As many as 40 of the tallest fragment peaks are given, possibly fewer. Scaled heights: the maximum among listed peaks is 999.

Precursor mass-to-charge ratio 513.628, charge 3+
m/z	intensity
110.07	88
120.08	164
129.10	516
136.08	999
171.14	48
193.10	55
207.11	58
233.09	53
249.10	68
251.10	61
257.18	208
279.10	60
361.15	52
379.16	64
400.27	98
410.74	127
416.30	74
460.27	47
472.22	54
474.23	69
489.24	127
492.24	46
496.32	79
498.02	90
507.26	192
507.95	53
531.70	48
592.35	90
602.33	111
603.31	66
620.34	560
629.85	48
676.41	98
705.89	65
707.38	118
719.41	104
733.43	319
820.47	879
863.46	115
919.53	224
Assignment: KGGYTLVSGYPKRL
Probability correct: 0.99
Chemical formula: C71H115N19O19 | Calculated monoisotopic mass: 1537.8617 Da | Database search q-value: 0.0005 | Protein match: Hemopexin (HPX, P02790) | Residues: 332-345 | Taxon: Homo sapiens
Peak assignments: 136.08: immonium Y; 257.18: y4^2; 379.16: int GGYT; 410.74: y7^2; 416.30: y3; 460.27: y8^2; 489.24: b5-18; 496.32: y4-17; 507.26: b5; 507.95: precursor-17^3; 592.35: a6; 602.33: b6-18; 603.31: b6-17; 620.34: b6; 676.41: y5; 705.89: y13^2; 719.41: b7; 733.43: y6; 820.47: y7; 863.46: b9; 919.53: y8

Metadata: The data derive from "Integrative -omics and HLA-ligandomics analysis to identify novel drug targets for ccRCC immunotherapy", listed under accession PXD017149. The sample is from Homo sapiens. Protease digestion: not performed. Mass spectrometer: LTQ Orbitrap. Fragmentation method: HCD.